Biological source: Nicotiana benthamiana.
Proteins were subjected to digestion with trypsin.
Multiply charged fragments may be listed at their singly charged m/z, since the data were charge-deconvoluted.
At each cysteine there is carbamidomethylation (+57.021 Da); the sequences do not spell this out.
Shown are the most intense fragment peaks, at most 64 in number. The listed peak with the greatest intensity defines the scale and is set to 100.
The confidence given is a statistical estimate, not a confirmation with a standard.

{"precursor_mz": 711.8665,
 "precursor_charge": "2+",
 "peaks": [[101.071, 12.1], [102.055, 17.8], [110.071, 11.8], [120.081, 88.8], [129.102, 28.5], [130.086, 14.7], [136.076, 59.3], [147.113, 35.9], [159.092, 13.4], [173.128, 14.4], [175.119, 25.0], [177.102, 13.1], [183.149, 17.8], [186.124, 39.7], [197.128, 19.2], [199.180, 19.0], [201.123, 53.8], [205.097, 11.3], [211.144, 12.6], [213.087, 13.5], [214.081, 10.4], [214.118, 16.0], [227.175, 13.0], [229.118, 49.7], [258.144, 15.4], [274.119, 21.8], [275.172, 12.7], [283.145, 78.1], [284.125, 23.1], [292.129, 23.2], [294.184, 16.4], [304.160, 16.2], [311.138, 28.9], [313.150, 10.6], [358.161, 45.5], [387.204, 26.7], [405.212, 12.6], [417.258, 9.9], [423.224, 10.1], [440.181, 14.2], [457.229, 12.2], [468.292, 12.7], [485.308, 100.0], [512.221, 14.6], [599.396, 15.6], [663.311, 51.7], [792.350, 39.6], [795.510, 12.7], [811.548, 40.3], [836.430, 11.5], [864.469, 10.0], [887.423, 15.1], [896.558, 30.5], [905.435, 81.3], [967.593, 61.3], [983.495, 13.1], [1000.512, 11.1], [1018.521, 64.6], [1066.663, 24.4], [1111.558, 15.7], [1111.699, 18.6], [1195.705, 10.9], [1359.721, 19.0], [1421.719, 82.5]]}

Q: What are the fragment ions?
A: 102.06 imm. E; 120.08 imm. F; 175.12 y1; 177.10 a2; 205.10 b2; 274.12 b3-H2O; 292.13 b3; 304.16 y2; 387.20 b4-H2O; 405.21 b4; 663.31 y5; 792.35 y6; 887.42 y7-H2O; 905.44 y7; 1000.51 y8-H2O; 1018.52 y8

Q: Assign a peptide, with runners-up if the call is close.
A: {"GFSIIIEPFDER": "near certain"}

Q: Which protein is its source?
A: DNA 5'-3' helicase (LOC104235241, A0A1U7XJY7, Nicotiana sylvestris), residues 413 to 424 (not unique: other genes encoding it, 1).

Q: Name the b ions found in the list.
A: b2, b3 and b4.

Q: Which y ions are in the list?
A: y1, y2, y5, y6, y7 and y8.

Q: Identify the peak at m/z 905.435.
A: The ion y7 accounts for m/z 905.435: the last 7 residues (IEPFDER), charge 1+.